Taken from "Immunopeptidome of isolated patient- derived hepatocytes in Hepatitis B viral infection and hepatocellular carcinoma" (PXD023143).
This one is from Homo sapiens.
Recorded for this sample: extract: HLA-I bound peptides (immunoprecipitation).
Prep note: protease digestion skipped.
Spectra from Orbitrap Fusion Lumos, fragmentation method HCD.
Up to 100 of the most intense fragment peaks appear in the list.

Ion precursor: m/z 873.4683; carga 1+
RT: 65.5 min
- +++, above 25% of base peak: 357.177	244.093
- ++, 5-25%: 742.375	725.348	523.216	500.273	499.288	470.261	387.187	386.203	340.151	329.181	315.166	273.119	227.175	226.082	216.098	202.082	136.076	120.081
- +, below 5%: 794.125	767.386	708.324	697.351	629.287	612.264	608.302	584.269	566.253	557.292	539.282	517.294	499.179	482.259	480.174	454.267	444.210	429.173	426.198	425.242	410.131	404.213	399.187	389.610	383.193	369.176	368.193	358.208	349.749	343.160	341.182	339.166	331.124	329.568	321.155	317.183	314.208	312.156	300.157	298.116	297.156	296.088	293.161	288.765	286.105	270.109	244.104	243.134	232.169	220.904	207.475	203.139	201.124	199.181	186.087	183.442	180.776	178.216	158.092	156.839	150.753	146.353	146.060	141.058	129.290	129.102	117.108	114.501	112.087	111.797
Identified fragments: y2 at 203.14; y3 at 317.18; y4 at 404.21; y5 at 517.29; b2 at 244.09; b3 at 357.18; b4 at 470.26; b5 at 557.29; b7 at 742.38; y4-H2O at 386.20; y4-NH3 at 387.19; y5-H2O at 499.29; y5-NH3 at 500.27; b5-H2O at 539.28; b7-NH3 at 725.35; a2 at 216.10; a3 at 329.18; internal NA-CO at 158.09; internal NA at 186.09; internal IL-CO at 199.18; internal LS at 201.12; internal SN at 202.08; internal IL at 227.18; internal EI at 243.13; internal SNA at 273.12; internal LSN-H2O at 297.16; internal ILS at 314.21; internal LSN at 315.17
Shortlist: {"NEILSNAL": 0.99}
Formula: C37H64N10O14; Precursor mass error: +0.8 ppm; Explained intensity: 67%; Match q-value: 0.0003; From protein: Heterogeneous nuclear ribonucleoprotein M (HNRNPM, P52272); Position in protein: 373-380; Species: Homo sapiens; Order not shown by the fragments: N1-E2